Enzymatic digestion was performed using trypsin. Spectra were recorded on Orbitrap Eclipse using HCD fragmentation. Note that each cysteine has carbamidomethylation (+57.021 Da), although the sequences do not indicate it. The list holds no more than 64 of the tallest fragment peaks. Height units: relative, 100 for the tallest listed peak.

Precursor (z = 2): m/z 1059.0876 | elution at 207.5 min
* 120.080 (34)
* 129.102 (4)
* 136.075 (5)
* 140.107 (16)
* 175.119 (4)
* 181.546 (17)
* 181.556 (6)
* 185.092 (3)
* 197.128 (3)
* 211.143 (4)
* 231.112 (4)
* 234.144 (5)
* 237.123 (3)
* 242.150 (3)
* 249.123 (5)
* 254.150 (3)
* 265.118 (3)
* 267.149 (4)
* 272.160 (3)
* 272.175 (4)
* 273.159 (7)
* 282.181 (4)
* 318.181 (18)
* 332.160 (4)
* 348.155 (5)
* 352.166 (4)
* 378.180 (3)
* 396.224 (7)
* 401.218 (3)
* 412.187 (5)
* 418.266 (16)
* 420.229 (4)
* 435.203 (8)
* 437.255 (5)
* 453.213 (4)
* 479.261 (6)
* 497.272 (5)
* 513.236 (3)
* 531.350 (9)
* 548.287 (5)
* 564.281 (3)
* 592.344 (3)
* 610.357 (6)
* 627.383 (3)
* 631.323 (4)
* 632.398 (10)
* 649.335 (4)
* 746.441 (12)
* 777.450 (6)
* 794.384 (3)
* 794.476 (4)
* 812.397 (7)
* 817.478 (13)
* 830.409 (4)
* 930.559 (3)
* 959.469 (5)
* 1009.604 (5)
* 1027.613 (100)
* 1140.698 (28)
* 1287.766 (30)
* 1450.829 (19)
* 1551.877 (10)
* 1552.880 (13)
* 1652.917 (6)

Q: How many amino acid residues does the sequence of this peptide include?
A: Residues: 18.

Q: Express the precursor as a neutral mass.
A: 2116.161 Da, the result of (m/z minus 1.00728) times 2.

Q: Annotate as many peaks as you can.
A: 234.144 [y_2 +SK], 418.266 [y_3 +K[Propionyl]], 531.350 [y_4 +L], 632.398 [y_5 +T], 746.441 [y_6 +N], 817.478 [y_7 +A], 930.559 [y_8 +L], 1027.613 [y_9 +P], 1140.698 [y_10 +L], 1287.766 [y_11 +F], 1450.829 [y_12 +Y], 1551.877 [y_13 +T], 1652.917 [y_14 +T], 318.181 [b_3 +LGF], 830.409 [b_7], 129.102 [y_1-H2O], 1009.604 [y_9-H2O], 548.287 [b_5-H2O], 649.335 [b_6-H2O], 812.397 [b_7-H2O], 959.469 [b_8-H2O], 211.143 [internal LP], 231.112 [internal FT-H2O], 237.123 [internal TY-CO], 249.123 [internal FT], 254.150 [internal K[Propionyl]S-H2O], 265.118 [internal TY], 272.160 [internal K[Propionyl]S], 282.181 [internal PLA], 352.166 [internal GFF], 396.224 [internal PLAN], 412.187 [internal TYF], 453.213 [internal GFFT], 497.272 [internal PLANT], 513.236 [internal FTTY], 610.357 [internal PLANTL], 120.080 [immonium F], 136.075 [immonium Y], 1552.880 [y_13 13C]

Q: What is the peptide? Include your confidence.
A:
1. LGFFTTYFLPLANTLK[Propionyl]SK (highly likely, 90%)

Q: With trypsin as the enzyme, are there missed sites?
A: No missed sites.

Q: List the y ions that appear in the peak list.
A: y2, y3, y4, y5, y6, y7, y8, y9, y10, y11, y12, y13 and y14.

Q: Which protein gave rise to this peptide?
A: RRP12-like protein (RRP12, Q5JTH9, Homo sapiens), residues 582 to 599.